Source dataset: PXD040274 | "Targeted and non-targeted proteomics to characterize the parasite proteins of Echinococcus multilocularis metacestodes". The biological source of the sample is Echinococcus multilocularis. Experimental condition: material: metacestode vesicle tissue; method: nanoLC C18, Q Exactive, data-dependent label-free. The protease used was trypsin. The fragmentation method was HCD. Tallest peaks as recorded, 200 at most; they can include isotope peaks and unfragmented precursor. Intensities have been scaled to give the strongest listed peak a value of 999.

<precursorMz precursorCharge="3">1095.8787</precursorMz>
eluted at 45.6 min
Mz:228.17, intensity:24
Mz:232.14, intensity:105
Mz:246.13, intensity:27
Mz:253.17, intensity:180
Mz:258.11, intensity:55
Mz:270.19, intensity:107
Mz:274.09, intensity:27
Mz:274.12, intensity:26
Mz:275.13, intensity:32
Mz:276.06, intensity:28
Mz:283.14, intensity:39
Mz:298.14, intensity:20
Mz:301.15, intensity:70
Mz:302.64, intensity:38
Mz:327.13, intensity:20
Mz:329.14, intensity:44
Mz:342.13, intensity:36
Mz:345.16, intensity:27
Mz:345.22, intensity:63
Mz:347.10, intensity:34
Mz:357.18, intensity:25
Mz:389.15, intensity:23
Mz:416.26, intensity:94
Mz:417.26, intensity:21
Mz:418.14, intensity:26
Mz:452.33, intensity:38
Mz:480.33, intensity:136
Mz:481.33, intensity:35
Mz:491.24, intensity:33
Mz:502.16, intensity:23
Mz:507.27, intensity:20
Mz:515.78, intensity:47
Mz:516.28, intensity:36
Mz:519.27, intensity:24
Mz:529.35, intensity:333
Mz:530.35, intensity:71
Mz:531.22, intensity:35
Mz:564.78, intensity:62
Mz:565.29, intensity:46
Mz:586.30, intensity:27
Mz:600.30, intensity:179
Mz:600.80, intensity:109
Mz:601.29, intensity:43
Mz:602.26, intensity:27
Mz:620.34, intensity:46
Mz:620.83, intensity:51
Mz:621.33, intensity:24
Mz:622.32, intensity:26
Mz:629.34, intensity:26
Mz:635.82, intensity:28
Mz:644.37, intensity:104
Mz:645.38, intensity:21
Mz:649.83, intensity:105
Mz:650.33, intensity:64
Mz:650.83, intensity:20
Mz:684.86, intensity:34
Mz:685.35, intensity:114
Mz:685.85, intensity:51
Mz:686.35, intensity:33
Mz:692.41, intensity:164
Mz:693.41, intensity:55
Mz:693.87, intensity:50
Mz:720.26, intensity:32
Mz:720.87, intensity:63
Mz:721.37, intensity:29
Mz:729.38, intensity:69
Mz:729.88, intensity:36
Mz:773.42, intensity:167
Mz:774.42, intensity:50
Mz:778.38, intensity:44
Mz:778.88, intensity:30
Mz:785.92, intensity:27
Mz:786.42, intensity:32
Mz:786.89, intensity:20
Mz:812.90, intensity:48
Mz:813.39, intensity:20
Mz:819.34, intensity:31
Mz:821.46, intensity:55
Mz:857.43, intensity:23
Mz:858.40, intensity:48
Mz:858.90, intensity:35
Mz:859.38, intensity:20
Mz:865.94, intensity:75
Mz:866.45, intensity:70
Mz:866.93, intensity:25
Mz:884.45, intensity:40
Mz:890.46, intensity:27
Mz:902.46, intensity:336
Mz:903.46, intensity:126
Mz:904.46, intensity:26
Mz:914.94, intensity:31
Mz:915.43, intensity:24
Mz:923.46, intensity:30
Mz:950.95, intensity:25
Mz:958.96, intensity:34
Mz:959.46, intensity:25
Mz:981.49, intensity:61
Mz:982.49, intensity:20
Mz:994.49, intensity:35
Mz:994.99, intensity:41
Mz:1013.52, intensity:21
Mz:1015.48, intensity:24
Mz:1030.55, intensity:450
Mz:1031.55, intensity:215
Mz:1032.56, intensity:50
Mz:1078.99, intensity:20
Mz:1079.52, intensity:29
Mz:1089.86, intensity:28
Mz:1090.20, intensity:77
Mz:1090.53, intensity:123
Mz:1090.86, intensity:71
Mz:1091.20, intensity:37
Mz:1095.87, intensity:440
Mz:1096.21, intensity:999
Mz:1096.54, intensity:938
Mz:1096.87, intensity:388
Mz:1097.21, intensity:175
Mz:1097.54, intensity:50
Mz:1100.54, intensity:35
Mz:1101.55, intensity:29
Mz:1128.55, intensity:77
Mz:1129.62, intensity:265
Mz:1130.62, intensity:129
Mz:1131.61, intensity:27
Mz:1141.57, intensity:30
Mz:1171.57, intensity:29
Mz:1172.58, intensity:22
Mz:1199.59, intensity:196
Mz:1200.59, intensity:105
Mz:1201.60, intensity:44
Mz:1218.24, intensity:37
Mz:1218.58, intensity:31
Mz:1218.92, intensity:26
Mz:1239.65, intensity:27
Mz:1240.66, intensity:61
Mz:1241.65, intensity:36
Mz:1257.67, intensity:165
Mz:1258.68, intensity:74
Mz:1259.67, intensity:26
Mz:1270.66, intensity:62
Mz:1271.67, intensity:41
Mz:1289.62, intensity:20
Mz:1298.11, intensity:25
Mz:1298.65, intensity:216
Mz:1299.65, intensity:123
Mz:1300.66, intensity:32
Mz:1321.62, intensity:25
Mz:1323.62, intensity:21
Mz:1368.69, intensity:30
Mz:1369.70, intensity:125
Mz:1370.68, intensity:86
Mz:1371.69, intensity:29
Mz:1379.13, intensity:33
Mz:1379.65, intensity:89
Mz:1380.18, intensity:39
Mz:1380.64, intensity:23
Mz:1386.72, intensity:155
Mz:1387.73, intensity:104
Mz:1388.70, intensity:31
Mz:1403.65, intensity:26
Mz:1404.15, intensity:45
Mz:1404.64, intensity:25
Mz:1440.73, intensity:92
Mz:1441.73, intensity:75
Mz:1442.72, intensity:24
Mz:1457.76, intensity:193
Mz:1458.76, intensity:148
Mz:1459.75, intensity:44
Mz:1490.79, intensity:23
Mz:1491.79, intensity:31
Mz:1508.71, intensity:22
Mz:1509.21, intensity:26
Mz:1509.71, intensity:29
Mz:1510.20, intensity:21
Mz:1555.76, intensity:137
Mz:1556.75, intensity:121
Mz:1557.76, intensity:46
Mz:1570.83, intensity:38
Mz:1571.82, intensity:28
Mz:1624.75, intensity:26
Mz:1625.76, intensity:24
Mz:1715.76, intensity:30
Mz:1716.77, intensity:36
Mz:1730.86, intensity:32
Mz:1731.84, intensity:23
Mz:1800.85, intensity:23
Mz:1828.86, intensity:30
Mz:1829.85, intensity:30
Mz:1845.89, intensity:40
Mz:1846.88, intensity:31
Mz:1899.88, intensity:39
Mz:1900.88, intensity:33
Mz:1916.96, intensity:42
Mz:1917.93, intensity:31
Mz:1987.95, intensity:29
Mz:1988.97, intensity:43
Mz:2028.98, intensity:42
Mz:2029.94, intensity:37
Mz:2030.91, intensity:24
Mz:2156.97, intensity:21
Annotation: y2 +GR at 232.14, y3 +L at 345.22, y4 +A at 416.26, y5 +L at 529.35, y6 +D at 644.37, y7 +E at 773.42, y8 +E at 902.46, y9 +K at 1030.55, y9 2+ at 515.78, y10 +V at 1129.62, y11 +Q at 1257.67, y11 2+ at 629.34, y12 +E at 1386.72, y12 2+ at 693.87, y13 +A at 1457.76, y13 2+ at 729.38, y14 +L at 1570.83, y14 2+ at 785.92, y15 +C(+57.02) at 1730.86, y15 2+ at 865.94, y16 +D at 1845.89, y16 2+ at 923.46, y17 +A at 1916.96, y17 2+ at 958.96, y18 +A at 1987.95, y18 2+ at 994.49, y25 2+ at 1403.65, y27 2+ +PI at 1508.71, b2 +LR at 270.19, b4 +PI at 480.33, b6 +PD at 692.41, b7 +E at 821.46, b8 +C(+57.02) at 981.49, b8 2+ at 491.24, b9 +F at 1128.55, b9 2+ at 564.78, b10 +A at 1199.59, b10 2+ at 600.30, b11 +V at 1298.65, b11 2+ at 649.83, b12 +A at 1369.70, b12 2+ at 685.35, b13 +A at 1440.73, b13 2+ at 720.87, b14 +D at 1555.76, b14 2+ at 778.38, b15 +C(+57.02) at 1715.76, b15 2+ at 858.40, b16 +L at 1828.86, b16 2+ at 914.94, b17 +A at 1899.88, b18 +E at 2028.98, b19 +Q at 2156.97, b19 2+ at 1078.99, b23 2+ at 1321.62, b24 2+ +D at 1379.13, y8-H2O at 884.45, y9-NH3 at 1013.52, y9-NH3 2+ at 507.27, y11-H2O at 1239.65, y11-NH3 at 1240.66, y11-H2O 2+ at 620.34, y11-NH3 2+ at 620.83, y12-H2O at 1368.69, y12-H2O 2+ at 684.86, y15-NH3 2+ at 857.43, b2-NH3 at 253.17, a4 at 452.33, a11 at 1270.66, precursor-H2O 3+ at 1089.86, precursor-NH3 3+ at 1090.20, precursor 3+ at 1095.87, internal VK at 228.17, internal C(+57.02)L-CO at 246.13, internal EQ at 258.11, internal C(+57.02)L at 274.12, internal DC(+57.02) at 276.06, internal AEQ at 329.14, internal PDE at 342.13, internal C(+57.02)LA at 345.16, internal ADC(+57.02) at 347.10, internal EQV at 357.18, internal DC(+57.02)L at 389.15, internal AADC(+57.02) at 418.14, internal PDEC(+57.02)FA at 720.26, b4 13C at 481.33, y9 2+ 13C at 516.28, y5 13C at 530.35, b10 2+ 13C at 600.80, y11-NH3 2+ 13C at 621.33, y6 13C at 645.38, b11 2+ 13C at 650.33, b11 2+ 13C2 at 650.83, b12 2+ 13C at 685.85, b12 2+ 13C2 at 686.35, b6 13C at 693.41, b13 2+ 13C at 721.37, y13 2+ 13C at 729.88, y7 13C at 774.42, b14 2+ 13C at 778.88, y14 2+ 13C at 786.42, b15 2+ 13C at 858.90, y15 2+ 13C at 866.45, y8 13C at 903.46, y8 13C2 at 904.46, b16 2+ 13C at 915.43, y17 2+ 13C at 959.46, b8 13C at 982.49, y18 2+ 13C at 994.99, y9 13C at 1031.55, y9 13C2 at 1032.56, precursor-NH3 3+ 13C at 1090.53, precursor-NH3 3+ 13C2 at 1090.86, precursor-NH3 3+ 13C3 at 1091.20, precursor 3+ 13C at 1096.21, precursor 3+ 13C2 at 1096.54, precursor 3+ 13C3 at 1096.87, y10 13C at 1130.62, b10 13C at 1200.59, b10 13C2 at 1201.60, y11 13C at 1258.68, y11 13C2 at 1259.67, a11 13C at 1271.67, b11 13C at 1299.65, b11 13C2 at 1300.66, y12 13C at 1387.73, y25 2+ 13C at 1404.15, y25 2+ 13C2 at 1404.64, b13 13C at 1441.73, b13 13C2 at 1442.72, y13 13C at 1458.76, y27 2+ 13C at 1509.21, y27 2+ 13C2 at 1509.71, b14 13C at 1556.75, b14 13C2 at 1557.76, b15 13C at 1716.77, b16 13C at 1829.85, y16 13C at 1846.88, b17 13C at 1900.88, y18 13C at 1988.97
Suggested sequence: LRPIPDEC(+57.02)FAVAADC(+57.02)LAEQVKEEDLALGR
Reliability: 0.99
Formula: C141H229N39O47S2 | Calculated mass: 3284.6169 Da | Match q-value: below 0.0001 | Protein match: Malic enzyme (A0A068Y2R7) | Protein positions: 484-512 | Order not fixed by the main ion series: L1-R2, P3-I4, P5-D6, G28-R29